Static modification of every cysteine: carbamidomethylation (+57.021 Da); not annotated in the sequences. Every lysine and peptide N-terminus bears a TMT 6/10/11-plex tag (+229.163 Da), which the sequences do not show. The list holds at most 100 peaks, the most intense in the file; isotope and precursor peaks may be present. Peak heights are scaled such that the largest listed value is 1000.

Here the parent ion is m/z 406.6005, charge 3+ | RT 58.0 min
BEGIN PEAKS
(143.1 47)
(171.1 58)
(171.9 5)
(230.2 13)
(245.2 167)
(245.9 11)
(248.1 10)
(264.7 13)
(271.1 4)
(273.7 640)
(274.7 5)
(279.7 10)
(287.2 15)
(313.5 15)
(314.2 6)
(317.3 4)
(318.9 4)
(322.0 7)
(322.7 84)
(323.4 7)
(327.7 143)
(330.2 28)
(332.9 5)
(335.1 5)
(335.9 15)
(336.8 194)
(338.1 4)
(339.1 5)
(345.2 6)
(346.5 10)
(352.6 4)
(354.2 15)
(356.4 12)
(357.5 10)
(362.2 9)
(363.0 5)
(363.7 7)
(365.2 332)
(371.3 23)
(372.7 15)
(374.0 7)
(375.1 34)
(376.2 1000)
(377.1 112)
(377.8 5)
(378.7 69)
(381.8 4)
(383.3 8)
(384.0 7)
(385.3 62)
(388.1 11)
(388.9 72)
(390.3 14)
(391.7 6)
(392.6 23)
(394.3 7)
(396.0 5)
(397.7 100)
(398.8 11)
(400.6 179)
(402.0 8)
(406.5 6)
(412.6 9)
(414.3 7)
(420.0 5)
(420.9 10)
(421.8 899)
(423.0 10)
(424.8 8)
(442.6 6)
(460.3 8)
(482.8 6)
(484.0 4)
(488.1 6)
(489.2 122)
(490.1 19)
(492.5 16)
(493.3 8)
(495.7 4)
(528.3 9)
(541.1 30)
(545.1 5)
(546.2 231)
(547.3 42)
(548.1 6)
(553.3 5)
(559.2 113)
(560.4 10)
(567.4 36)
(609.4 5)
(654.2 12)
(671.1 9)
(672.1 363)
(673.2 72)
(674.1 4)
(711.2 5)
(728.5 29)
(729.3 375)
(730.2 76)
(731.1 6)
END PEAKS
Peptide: IESLGIK
Match confidence: 60%
Close rivals: IESIGLK - 30%
Assignments for the first candidate: y2++ at 245.2; y3++ at 273.7; b4-H2O++ at 327.7; y4++ at 330.2; b4++ at 336.8; b5++ at 365.2; y1 at 376.2; y1 M+1 at 377.1; precursor-H2O+++ at 400.6; b6++ at 421.8; y2 at 489.2; y2 M+1 at 490.1; b3-H2O at 541.1; y3 at 546.2; y3 M+1 at 547.3; b3 at 559.2; b4 at 672.1; b4 M+1 at 673.2; b5 at 729.3; b5 M+1 at 730.2

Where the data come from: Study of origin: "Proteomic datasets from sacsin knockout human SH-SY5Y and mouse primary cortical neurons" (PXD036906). The sample material stems from Mus musculus. Proteins were cut into peptides with trypsin. Peptides were fragmented with CID. Fragment masses are of low resolution, good to about 0.5 m/z.